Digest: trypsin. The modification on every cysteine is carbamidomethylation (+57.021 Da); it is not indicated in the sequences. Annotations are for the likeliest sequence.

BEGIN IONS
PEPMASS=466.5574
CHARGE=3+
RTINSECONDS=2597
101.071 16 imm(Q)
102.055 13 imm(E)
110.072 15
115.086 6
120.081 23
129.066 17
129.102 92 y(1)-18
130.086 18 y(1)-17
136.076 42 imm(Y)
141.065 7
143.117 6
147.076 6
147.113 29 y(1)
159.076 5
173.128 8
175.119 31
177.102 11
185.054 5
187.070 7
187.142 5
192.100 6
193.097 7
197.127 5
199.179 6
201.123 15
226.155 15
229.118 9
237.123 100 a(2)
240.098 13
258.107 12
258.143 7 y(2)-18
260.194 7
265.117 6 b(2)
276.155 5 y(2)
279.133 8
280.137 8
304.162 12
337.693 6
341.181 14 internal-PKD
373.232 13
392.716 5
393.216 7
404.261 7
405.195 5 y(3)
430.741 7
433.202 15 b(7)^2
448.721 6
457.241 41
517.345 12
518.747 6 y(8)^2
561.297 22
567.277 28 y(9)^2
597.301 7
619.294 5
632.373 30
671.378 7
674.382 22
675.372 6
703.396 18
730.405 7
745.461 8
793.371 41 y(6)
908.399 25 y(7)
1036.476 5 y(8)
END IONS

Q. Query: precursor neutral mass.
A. Neutral mass: 1396.650 Da; formula: (m/z − 1.00728) × 3.

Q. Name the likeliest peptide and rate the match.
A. TYPKDPYQEEK
How sure: very high, 99%

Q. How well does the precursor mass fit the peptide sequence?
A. Theory gives m/z 466.5576; the error is then -0.5 ppm.

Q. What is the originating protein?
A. Lysosomal acid phosphatase (Acp2, P24638), residues 50 to 60.